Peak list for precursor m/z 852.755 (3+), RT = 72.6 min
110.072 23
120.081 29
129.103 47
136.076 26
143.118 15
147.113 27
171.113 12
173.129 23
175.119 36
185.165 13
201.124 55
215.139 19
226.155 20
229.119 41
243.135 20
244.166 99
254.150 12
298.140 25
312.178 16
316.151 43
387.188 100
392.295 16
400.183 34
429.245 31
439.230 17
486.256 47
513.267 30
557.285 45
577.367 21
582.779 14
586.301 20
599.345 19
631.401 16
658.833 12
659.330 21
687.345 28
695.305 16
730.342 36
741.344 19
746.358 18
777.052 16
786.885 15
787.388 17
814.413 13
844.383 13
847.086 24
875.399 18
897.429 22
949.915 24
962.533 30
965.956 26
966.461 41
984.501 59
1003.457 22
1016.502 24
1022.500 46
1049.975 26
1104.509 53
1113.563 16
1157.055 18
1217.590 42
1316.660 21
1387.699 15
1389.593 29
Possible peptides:
1. DLGNIIHNLC[Carbamidomethyl]GHDLPEKAEGEPK (high, 90%)
Modifications: carbamidomethylation on C10 | Monoisotopic mass: 2555.2438 Da | Matched intensity: 40% | Organism: Homo sapiens | Measured neutral mass: 2555.243 Da | Residues the ladder does not order: G3-N4, L9-D13, P15-E21
Assigned peaks:
imm(H)	110.072
y1-H2O	129.103
y1	147.113
a2	201.124
y2-H2O	226.155
b2	229.119
y2	244.166
b4	400.183
b8 2+	439.230
b5	513.267
b13 2+	730.342
b14 2+	786.885
b14 2+ isotope	787.388
y22 3+	814.413
precursor-NH3 3+	847.086
y16 2+	897.429
y17 2+	965.956
y17 2+ isotope	966.461
y9	984.501
y18 2+	1022.500
b21 2+	1157.055

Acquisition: The sample under study is from Homo sapiens. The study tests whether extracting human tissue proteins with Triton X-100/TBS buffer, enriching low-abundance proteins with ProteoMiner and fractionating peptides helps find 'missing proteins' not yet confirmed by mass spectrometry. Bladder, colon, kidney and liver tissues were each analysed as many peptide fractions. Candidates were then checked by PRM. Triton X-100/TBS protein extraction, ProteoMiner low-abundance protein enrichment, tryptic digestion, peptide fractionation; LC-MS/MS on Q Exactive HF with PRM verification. The sample: material: bladder tissue; method: LC-MS/MS, Q Exactive HF. Digest: trypsin. Precursor fragmentation: HCD.